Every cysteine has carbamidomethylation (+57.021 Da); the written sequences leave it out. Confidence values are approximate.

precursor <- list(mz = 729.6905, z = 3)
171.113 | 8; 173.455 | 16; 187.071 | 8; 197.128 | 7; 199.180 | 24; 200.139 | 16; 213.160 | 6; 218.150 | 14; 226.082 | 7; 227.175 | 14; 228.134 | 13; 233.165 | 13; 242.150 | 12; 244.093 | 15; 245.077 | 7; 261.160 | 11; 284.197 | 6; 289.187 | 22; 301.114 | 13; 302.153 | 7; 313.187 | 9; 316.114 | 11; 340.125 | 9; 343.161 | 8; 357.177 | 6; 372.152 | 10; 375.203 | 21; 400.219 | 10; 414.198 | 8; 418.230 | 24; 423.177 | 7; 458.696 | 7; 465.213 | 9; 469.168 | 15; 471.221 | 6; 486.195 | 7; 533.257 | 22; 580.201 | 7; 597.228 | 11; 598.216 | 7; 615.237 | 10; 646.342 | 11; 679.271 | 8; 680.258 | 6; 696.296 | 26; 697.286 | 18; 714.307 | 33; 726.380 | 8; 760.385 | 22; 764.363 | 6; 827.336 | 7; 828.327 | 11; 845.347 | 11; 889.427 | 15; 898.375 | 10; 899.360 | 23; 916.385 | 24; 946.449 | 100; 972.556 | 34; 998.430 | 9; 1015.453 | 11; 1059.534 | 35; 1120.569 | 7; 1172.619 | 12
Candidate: ENNEQVMAVLIGENLDEAAK - 0.99
Chemical formula: C91H151N25O35S; Monoisotopic mass: 2186.0525 Da; Matched intensity: 80%; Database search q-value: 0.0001; Measured neutral mass: 2186.050 Da; Order taken from the database: E1-N2, N3-Q5, A19-K20
Matched peaks: int(AV) at 171.113, int(GE) at 187.071, int(LI-CO) at 199.180, y(2)-H2O at 200.139, int(VL) at 213.160, y(2) at 218.150, b(2)-H2O at 226.082, int(LI) at 227.175, int(QV) at 228.134, b(2) at 244.093, int(DE) at 245.077, int(AVL) at 284.197, y(3) at 289.187, int(GEN) at 301.114, int(VMA) at 302.153, int(DEA) at 316.114, b(3)-H2O at 340.125, int(NLD) at 343.161, int(EQV) at 357.177, int(NEQ) at 372.152, y(4)-H2O at 400.219, int(IGEN) at 414.198, y(4) at 418.230, y(9)-NH3++ at 465.213, b(4)-H2O at 469.168, int(NEQV) at 471.221, int(NNEQ) at 486.195, y(5) at 533.257, b(5)-H2O at 597.228, b(5)-NH3 at 598.216, b(5) at 615.237, y(6) at 646.342, b(6)-H2O at 696.296, b(6)-NH3 at 697.286, b(6) at 714.307, y(7) at 760.385, b(7)-H2O at 827.336, b(7)-NH3 at 828.327, b(7) at 845.347, y(8) at 889.427, b(8)-H2O at 898.375, b(8)-NH3 at 899.360, b(8) at 916.385, y(9) at 946.449, b(9)-NH3 at 998.430, b(9) at 1015.453, y(10) at 1059.534, y(11) at 1172.619

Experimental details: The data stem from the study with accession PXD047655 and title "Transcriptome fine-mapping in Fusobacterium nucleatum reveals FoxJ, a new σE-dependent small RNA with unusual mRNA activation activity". The sample was prepared from Fusobacterium nucleatum subsp. nucleatum ATCC 23726. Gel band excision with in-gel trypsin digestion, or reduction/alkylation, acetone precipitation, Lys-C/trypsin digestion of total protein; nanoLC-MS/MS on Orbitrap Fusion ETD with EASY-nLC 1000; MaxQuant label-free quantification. Sample details: strain: ATCC 23726; material: cells; genome: NZ_CP028109.1. Proteolytic enzyme: trypsin. Peptides were fragmented with HCD and the spectra were recorded on Orbitrap Fusion.